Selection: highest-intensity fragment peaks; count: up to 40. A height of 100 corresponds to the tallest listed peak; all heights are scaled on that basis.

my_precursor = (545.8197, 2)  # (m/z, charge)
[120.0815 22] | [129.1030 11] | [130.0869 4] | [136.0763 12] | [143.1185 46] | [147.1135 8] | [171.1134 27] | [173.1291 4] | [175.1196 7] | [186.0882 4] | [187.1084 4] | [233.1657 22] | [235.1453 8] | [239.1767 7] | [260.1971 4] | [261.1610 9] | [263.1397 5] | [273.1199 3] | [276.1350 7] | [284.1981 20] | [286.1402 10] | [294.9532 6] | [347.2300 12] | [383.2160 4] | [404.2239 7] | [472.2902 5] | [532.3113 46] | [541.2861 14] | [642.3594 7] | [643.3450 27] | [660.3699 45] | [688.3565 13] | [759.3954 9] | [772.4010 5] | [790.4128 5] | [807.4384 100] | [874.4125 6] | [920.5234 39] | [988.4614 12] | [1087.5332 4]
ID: GIIFQGQSLK - 0.99
Monoisotopic mass: 1089.6182 Da
Precursor error: +6.0 ppm
Matched intensity: 78%
Bonds covered: 7 of 9
Protein match: Splicing factor U2AF 65 kDa subunit (U2AF2, P26368)
Residues: 216-225
Precursor neutral mass: 1089.625 Da
Ion assignments:
[120.0815 22] (immonium F) | [129.1030 11] (y1-H2O) | [130.0869 4] (y1-NH3) | [136.0763 12] (unknown) | [143.1185 46] (a2) | [147.1135 8] (y1) | [171.1134 27] (b2) | [173.1291 4] (unknown) | [175.1196 7] (unknown) | [186.0882 4] (internal QG) | [187.1084 4] (unknown) | [233.1657 22] (internal IF-CO) | [235.1453 8] (unknown) | [239.1767 7] (unknown) | [260.1971 4] (y2) | [261.1610 9] (internal IF) | [263.1397 5] (unknown) | [273.1199 3] (internal GQS) | [276.1350 7] (internal FQ) | [284.1981 20] (b3) | [286.1402 10] (unknown) | [294.9532 6] (unknown) | [347.2300 12] (y3) | [383.2160 4] (unknown) | [404.2239 7] (y7++) | [472.2902 5] (unknown) | [532.3113 46] (y5) | [541.2861 14] (unknown) | [642.3594 7] (y6-H2O) | [643.3450 27] (y6-NH3) | [660.3699 45] (y6) | [688.3565 13] (unknown) | [759.3954 9] (unknown) | [772.4010 5] (unknown) | [790.4128 5] (y7-NH3) | [807.4384 100] (y7) | [874.4125 6] (unknown) | [920.5234 39] (y8) | [988.4614 12] (unknown) | [1087.5332 4] (unknown)

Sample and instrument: Sample: Homo sapiens. Fragmented using HCD.